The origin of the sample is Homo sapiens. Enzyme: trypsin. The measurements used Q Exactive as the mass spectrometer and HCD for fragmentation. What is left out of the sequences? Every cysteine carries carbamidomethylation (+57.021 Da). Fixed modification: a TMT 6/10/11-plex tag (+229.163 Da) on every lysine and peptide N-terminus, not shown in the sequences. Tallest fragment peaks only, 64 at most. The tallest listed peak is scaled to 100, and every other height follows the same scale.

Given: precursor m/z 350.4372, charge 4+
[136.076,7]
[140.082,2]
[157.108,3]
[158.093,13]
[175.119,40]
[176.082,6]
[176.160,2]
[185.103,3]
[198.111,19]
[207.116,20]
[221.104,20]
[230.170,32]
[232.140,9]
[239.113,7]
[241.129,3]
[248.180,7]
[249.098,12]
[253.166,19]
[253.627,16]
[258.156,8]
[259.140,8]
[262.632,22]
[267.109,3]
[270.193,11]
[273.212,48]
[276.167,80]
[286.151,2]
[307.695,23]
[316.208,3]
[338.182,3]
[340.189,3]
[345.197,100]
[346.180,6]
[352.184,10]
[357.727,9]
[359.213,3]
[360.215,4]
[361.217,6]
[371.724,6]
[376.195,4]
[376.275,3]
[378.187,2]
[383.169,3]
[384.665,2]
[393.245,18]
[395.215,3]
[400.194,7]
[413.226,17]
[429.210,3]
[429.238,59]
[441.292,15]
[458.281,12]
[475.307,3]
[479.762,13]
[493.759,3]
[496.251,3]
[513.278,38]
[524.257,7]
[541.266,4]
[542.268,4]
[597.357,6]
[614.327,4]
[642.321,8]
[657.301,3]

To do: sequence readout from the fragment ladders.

The precursor, m/z 350.4372 with charge state 4+, has neutral mass 1397.720 Da.

In the y series, reading runs from the C-terminus and begins at water plus a proton (19.018):
y1 175.119: +156.101 = R
y2 276.167: +101.048 = T
y3 413.226: +137.059 = H
y4 542.268: +129.042 = E
y5 657.301: +115.033 = D
What is left from the last y ion to MH+: 741.43 = an unresolved gap

The b series is read from the N-terminus and starts from a proton (1.007):
b1 345.197: +344.190 = D with the terminal +229.16
b2 458.281: +113.084 = L/I

Between the cleavages of b 458.281 and y 657.301, by the precursor mass: 284.15 = perhaps Q + R (order unknown)

Together the steps give DL[284.15]DEHTR, with each open stretch written as its mass. Mass does not tell L from I, so L stands for either.

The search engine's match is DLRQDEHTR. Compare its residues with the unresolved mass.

284.15: RQ, 284.160 by calculation
Total: 1397.721 Da calculated, 1397.720 Da from the precursor.

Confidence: 0.99
What each peak is: 157.11 (y1-H2O), 158.09 (y1-NH3), 175.12 (y1), 198.11 (y3-H2O²⁺), 207.12 (y3²⁺), 221.10 (int HT-H2O), 230.17 (cleaved tag), 239.11 (int HT), 249.10 (int EH-H2O), 258.16 (y2-H2O), 259.14 (y2-NH3), 262.63 (y4-H2O²⁺), 267.11 (int EH), 270.19 (int LR), 276.17 (y2), 307.70 (b3²⁺), 345.20 (b1), 346.18 (p-NH3⁴⁺), 352.18 (y8³⁺), 371.72 (b4²⁺), 384.67 (y6-NH3²⁺), 395.22 (y3-H2O), 400.19 (int RQD), 413.23 (y3), 429.24 (b5²⁺), 458.28 (b2), 493.76 (b6²⁺), 513.28 (int LRQD), 524.26 (y4-H2O), 542.27 (y4), 597.36 (b3-NH3), 657.30 (y5)